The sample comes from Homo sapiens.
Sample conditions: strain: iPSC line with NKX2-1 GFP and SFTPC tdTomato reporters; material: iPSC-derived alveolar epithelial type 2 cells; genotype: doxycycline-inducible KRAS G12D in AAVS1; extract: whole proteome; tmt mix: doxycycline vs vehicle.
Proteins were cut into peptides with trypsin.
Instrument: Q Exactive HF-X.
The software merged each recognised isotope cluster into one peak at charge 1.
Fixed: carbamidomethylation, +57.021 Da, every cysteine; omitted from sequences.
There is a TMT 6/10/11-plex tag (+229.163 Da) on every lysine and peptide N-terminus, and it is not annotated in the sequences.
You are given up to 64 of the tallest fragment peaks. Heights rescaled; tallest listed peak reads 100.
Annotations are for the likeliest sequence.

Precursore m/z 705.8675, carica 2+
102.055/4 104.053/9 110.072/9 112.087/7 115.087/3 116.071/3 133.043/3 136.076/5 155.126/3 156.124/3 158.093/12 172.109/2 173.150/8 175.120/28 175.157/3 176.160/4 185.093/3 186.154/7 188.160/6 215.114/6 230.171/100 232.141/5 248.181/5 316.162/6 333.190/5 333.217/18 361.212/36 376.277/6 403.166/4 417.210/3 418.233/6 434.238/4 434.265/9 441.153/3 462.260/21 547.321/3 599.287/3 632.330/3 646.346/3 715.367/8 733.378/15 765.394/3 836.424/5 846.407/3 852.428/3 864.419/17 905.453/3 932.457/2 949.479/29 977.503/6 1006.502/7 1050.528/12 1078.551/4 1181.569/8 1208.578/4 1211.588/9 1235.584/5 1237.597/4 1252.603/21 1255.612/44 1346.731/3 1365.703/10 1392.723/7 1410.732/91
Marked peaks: 104.053 imm(M), 112.087 imm(R-NH3), 158.093 y1-NH3, 175.120 y1, 215.114 y2-NH3, 230.171 cleaved tag, 232.141 y2, 316.162 y3-NH3, 333.190 y3, 333.217 a1, 361.212 b1, 403.166 int. PSSM, 417.210 y4-NH3, 434.238 y4, 434.265 a2, 462.260 b2, 547.321 y5, 646.346 b4, 715.367 b5-H2O, 733.378 b5, 765.394 y7, 836.424 a6, 846.407 b6-H2O, 852.428 y8, 864.419 b6, 932.457 y9-NH3, 949.479 y9, 977.503 b7, 1050.528 y10, 1078.551 b8, 1410.732 prec
Candidate sequences: {"MTPSSMLTTGR": 0.99}
Modifications: only the fixed ones
Molecular formula: C55[13C]4H104N15[15N]O19S2
Calculated monoisotopic mass: 1409.7210 Da
Precursor mass error: -0.4 ppm
Bonds covered: 10 of 10
From protein: Dual specificity protein phosphatase 12 (DUSP12, Q9UNI6)
Measured neutral mass: 1409.720 Da